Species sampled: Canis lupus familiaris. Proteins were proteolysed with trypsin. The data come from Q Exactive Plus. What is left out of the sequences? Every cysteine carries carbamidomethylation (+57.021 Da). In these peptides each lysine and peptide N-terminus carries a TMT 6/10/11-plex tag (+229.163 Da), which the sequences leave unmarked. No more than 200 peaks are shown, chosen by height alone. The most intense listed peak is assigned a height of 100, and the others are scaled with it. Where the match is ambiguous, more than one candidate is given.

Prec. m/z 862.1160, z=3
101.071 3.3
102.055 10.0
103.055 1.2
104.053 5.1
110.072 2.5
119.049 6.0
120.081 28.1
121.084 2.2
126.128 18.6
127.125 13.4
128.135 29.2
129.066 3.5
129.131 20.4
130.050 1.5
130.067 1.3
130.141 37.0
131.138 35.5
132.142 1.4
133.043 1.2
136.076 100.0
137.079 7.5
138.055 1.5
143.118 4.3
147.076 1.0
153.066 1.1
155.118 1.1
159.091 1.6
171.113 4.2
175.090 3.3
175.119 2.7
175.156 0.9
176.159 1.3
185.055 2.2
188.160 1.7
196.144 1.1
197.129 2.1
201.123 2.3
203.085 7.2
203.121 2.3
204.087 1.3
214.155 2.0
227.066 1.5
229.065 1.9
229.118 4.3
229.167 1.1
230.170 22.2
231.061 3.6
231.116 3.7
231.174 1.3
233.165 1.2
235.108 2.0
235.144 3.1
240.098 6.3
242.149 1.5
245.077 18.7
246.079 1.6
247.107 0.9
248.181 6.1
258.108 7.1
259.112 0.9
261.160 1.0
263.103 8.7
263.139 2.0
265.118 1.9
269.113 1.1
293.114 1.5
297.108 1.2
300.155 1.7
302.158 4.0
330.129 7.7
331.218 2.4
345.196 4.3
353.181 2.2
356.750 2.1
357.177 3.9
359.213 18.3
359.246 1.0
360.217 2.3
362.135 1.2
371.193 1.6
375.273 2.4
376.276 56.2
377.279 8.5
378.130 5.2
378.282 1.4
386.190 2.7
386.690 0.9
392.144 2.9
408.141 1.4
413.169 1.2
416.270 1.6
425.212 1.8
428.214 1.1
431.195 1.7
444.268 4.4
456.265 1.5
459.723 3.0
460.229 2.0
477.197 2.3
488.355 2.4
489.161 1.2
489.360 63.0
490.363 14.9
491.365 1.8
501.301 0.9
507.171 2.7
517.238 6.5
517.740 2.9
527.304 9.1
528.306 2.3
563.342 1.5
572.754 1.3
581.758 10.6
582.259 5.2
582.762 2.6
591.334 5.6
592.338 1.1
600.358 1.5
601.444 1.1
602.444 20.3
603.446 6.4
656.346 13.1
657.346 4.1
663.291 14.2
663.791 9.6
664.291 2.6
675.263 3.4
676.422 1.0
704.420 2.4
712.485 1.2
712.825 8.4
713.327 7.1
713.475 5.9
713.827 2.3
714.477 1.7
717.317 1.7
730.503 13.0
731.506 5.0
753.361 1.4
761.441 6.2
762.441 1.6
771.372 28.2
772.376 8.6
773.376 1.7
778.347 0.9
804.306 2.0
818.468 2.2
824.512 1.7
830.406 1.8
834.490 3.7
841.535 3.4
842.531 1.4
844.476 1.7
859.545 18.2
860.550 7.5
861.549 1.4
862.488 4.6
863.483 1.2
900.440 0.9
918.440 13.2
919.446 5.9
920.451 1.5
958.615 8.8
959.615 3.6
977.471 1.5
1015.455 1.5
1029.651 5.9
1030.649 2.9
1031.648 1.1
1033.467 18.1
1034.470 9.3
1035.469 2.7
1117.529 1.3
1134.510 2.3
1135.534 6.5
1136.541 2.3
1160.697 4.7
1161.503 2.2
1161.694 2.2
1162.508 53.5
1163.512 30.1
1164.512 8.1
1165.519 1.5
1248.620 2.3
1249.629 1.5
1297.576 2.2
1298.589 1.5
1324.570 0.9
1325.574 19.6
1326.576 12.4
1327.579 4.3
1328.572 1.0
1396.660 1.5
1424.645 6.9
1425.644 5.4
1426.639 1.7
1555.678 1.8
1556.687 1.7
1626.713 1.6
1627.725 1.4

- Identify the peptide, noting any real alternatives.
  EPAEDFDEYVMAVEQIIK (0.99)

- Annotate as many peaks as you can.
  101.07 = Q immonium; 102.06 = E immonium; 104.05 = M immonium; 120.08 = F immonium; 121.08 = F immonium iso1; 126.13 = reporter ion; 127.13 = reporter ion; 128.14 = reporter ion; 129.13 = reporter ion; 130.14 = reporter ion; 131.14 = reporter ion; 132.14 = reporter ion iso1; 136.08 = Y immonium; 137.08 = Y immonium iso1; 143.12 = internal AV-CO; 171.11 = internal AV; 175.09 = internal MA-CO; 201.12 = internal VE-CO; 203.09 = internal MA; 203.12 = internal VM-CO; 204.09 = internal MA iso1; 214.16 = internal QI-CO; 227.07 = internal ED-H2O; 229.12 = internal VE; 230.17 = tag ion; 231.12 = internal VM; 231.17 = tag ion iso1; 235.11 = internal DF-CO; 235.14 = internal YV-CO; 240.10 = internal EQ-H2O; 242.15 = internal QI; 245.08 = internal ED; 246.08 = internal ED iso1; 258.11 = internal EQ; 259.11 = internal EQ iso1; 263.10 = internal DF; 263.14 = internal YV; 265.12 = internal EY-CO; 293.11 = internal EY; 300.16 = internal AVE; 331.22 = a1; 353.18 = internal EQI-H2O; 357.18 = internal VEQ; 359.21 = b1; 359.25 = y1-NH3; 360.22 = b1 iso1; 371.19 = internal EQI; 376.28 = y1; 377.28 = y1 iso1; 378.13 = internal DFD; 378.28 = y1 iso2; 392.14 = internal EDF; 408.14 = internal DEY; 413.17 = internal PAED; 428.21 = internal AVEQ; 431.20 = internal MAVE; 456.27 = b2; 489.36 = y2; 490.36 = y2 iso1; 491.37 = y2 iso2; 507.17 = internal EDFD; 527.30 = b3; 528.31 = b3 iso1; 602.44 = y3; 603.45 = y3 iso1; 656.35 = b4; 657.35 = b4 iso1; 675.26 = internal PAEDFD; 713.48 = y4-NH3; 714.48 = y4-NH3 iso1; 730.50 = y4; 731.51 = y4 iso1; 753.36 = b5-H2O; 771.37 = b5; 772.38 = b5 iso1; 773.38 = b5 iso2; 841.54 = y5-H2O; 859.55 = y5; 860.55 = y5 iso1; 861.55 = y5 iso2; 918.44 = b6; 919.45 = b6 iso1; 920.45 = b6 iso2; 958.62 = y6; 959.62 = y6 iso1; 1015.46 = b7-H2O; 1029.65 = y7; 1030.65 = y7 iso1; 1031.65 = y7 iso2; 1033.47 = b7; 1034.47 = b7 iso1; 1035.47 = b7 iso2; 1134.51 = a8; 1160.70 = y8; 1161.69 = y8 iso1; 1162.51 = b8; 1163.51 = b8 iso1; 1164.51 = b8 iso2; 1165.52 = b8 iso3; 1297.58 = a9; 1298.59 = a9 iso1; 1325.57 = b9; 1326.58 = b9 iso1; 1327.58 = b9 iso2; 1328.57 = b9 iso3; 1424.65 = b10; 1425.64 = b10 iso1; 1426.64 = b10 iso2; 1555.68 = b11; 1556.69 = b11 iso1; 1626.71 = b12; 1627.73 = b12 iso1